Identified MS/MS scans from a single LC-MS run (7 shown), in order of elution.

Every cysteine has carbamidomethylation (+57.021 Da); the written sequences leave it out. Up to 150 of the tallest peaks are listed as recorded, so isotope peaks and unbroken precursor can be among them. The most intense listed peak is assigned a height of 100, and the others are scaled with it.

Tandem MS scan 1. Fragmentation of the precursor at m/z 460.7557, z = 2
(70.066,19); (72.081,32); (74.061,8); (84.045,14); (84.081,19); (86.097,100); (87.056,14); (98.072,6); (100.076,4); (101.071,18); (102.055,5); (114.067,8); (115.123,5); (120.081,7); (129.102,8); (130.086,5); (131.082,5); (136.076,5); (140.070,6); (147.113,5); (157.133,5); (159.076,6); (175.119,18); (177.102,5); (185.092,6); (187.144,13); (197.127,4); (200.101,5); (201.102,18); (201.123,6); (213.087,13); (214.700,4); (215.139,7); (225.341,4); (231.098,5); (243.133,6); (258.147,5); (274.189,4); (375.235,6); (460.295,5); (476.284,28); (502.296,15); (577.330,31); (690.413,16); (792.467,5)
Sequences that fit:
- ETLTTTVR, 99%
Chemical formula: C38H69N11O15
Error: -0.7 ppm
Neutral mass: 919.497 Da
Order not shown by the fragments: E1-T2
Ion assignments: Imm-V = 72.08, Imm-T = 74.06, Imm-E-18 = 84.05, Imm-L/I = 86.10, a1 = 102.06, y1 = 175.12, TL-28 internal = 187.14, TL-18 internal = 197.13, TV internal = 201.12, b2-18 = 213.09, TL internal = 215.14, b2 = 231.10, y2 = 274.19, y3 = 375.24, y4 = 476.28, y5 = 577.33, y6 = 690.41

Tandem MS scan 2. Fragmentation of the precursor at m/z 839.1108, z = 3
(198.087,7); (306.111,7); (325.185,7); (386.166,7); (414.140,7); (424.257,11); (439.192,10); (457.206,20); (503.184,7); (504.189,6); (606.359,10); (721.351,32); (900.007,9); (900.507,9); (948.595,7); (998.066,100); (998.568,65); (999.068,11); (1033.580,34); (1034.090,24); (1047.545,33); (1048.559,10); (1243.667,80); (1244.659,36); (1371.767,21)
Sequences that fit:
- GSASM(ox)APVAGVTVKPVPTKPYEGQK, 90%
Chemical formula: C111H183N29O35S
Error: -1.8 ppm
Neutral mass: 2514.311 Da
Order not shown by the fragments: G1-M5, P7-V8, A9-V13, P15-V16, P17-K19, P20-K25
Ion assignments: b3-18 = 198.09, ASM(ox) internal = 306.11, PVAG internal = 325.19, b5-64 = 386.17, PTKP internal = 424.26, b6-64 = 457.21, y6 = 721.35, y17^2+ = 900.01, y17^2+ 13C = 900.51, y19^2+ = 998.07, y19^2+ 13C = 998.57, y19^2+ 13C2 = 999.07, y20^2+ = 1033.58, y20^2+ 13C = 1034.09, y9 = 1047.55, y11 = 1243.67, y11 13C = 1244.66, y12 = 1371.77

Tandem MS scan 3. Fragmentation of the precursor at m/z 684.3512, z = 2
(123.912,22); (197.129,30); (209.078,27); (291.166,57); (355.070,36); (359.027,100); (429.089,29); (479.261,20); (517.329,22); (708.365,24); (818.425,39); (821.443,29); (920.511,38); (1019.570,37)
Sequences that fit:
- GGSM(ox)VVLTQAGFGK, 90%
Chemical formula: C59H98N16O19S
Error: -2.7 ppm
Neutral mass: 1366.688 Da
Order not shown by the fragments: G1-M4, T8-Q9, A10-K14
Ion assignments: y5 = 479.26, y7 = 708.37, y8 = 821.44, y9 = 920.51, y10 = 1019.57

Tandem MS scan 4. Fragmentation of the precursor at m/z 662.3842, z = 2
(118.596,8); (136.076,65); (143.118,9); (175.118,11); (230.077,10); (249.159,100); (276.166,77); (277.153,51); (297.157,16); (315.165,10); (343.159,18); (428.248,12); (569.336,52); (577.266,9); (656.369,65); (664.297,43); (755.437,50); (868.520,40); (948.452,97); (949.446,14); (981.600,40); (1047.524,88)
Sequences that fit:
- GDGIILVSPPLRS, 99%
Chemical formula: C59H102N16O18
Error: -1.5 ppm
Neutral mass: 1322.754 Da
Order not shown by the fragments: G1-G3, P9-S13
Ion assignments: b3 = 230.08, a4 = 315.17, b4 = 343.16, b6 = 569.34, y6 = 656.37, b8 = 755.44, y8 = 868.52, y9 = 981.60

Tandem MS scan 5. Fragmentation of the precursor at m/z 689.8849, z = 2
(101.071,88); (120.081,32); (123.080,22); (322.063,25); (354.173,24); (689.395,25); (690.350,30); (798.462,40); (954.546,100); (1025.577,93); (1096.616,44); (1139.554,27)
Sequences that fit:
- GPQAAGVALGWPVR, 90%
Chemical formula: C63H99N19O16
Error: +2.6 ppm
Neutral mass: 1377.755 Da
Order not shown by the fragments: G1-Q3, G6-V7, A8-R14
Ion assignments: Imm-Q = 101.07, b4 = 354.17, y7 = 798.46, y9 = 954.55, y10 = 1025.58, y11 = 1096.62

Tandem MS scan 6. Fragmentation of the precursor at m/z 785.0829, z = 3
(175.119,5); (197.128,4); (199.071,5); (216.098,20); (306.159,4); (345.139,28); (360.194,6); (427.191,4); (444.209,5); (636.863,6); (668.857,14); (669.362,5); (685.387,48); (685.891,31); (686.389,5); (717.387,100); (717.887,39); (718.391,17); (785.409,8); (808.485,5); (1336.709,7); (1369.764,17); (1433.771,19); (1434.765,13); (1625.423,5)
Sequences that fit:
- TNEVYTLVPPNAM(ox)VHNIVIGR, 90%
Chemical formula: C104H169N29O31S
Error: +0.4 ppm
Neutral mass: 2352.227 Da
Order not shown by the fragments: T1-N2, Y5-V8, P10-V14, H15-G20
Ion assignments: y1 = 175.12, VP internal = 197.13, b2-17 = 199.07, b2 = 216.10, b3 = 345.14, b4-17 = 427.19, b4 = 444.21, y12-64^2+ = 636.86, y12^2+ = 668.86, y12^2+ 13C = 669.36, y13-64^2+ = 685.39, y13-64^2+ 13C = 685.89, y13-64^2+ 13C2 = 686.39, y13^2+ = 717.39, y13^2+ 13C = 717.89, y13^2+ 13C2 = 718.39, y7 = 808.49, y12 = 1336.71, y13-64 = 1369.76, y13 = 1433.77, y13 13C = 1434.77

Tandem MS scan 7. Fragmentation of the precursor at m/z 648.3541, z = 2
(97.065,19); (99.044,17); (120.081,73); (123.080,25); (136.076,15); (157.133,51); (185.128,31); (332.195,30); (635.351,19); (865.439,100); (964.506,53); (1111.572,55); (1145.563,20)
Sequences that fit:
- AIFVTEAEFLR, 90%
Chemical formula: C61H94N14O17
Error: +1.2 ppm
Neutral mass: 1294.694 Da
Order not shown by the fragments: A1-I2, T5-E6, A7-R11
Ion assignments: Imm-F = 120.08, a2 = 157.13, b2 = 185.13, b3 = 332.20, y5 = 635.35, y7 = 865.44, y8 = 964.51, y9 = 1111.57

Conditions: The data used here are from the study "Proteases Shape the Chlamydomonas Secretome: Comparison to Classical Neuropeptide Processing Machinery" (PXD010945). The sample comes from Chlamydomonas reinhardtii. Conditions of this sample: material: soluble secretome of mating gametes; extract: SDS-PAGE gel slice, tryptic digest. The digesting enzyme was trypsin. MS/MS acquired on Orbitrap Fusion.